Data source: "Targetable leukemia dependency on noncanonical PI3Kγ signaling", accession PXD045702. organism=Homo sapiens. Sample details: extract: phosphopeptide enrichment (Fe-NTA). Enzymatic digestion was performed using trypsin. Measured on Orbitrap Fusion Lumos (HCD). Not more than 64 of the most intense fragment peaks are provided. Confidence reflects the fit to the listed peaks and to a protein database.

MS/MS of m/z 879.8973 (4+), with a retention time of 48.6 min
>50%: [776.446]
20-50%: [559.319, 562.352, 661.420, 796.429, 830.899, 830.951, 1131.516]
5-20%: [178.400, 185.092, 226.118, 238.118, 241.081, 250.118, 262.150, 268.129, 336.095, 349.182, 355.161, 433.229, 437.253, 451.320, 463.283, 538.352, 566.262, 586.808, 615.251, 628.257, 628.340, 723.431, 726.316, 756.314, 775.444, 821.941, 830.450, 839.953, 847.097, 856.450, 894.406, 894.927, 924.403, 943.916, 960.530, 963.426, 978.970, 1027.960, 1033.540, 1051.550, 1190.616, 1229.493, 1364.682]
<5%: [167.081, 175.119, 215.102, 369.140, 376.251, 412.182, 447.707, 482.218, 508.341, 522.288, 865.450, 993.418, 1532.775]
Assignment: (+304.21)-ASVVDPSTESSPAPQEGSEQPAS(+79.97)PAS(+79.97)PLSSR - very high
Modifications: a TMTpro tag on the N-terminus, phosphorylation on S23 and phosphorylation on S26 | Monoisotopic mass: 3515.5667 Da | Explained intensity: 62% | Bond coverage: 16 of 30 | Stretches of unproven order: P6-S7, T8-E9, P12-A13, P14-Q20, P21-S23, P24-A25, P27-L28
Labelled peaks:
int(PS-H2O) 167.08
y1 175.12
int(PS) 185.09
int(VD) 215.10
int(PQ) 226.12
y2 262.15
int(PAS(+79.97)) 336.10
y3 349.18
int(PQE) 355.16
b1 376.25
int(PQEG) 412.18
y8++ 447.71
b2 463.28
y9-H3PO4++ 482.22
y5 559.32
b3 562.35
y11-H3PO4++ 566.26
y11++ 615.25
int(PQEGSE) 628.26
y6-H3PO4 628.34
b4 661.42
y6 726.32
b5 776.45
y8-H3PO4 796.43
y8 894.41
y18-H3PO4++ 943.92
b7 960.53
y9-H3PO4 963.43
y20-H3PO4++ 1027.96
y11-H3PO4 1131.52
b9 1190.62
y11 1229.49
b11 1364.68
b13 1532.78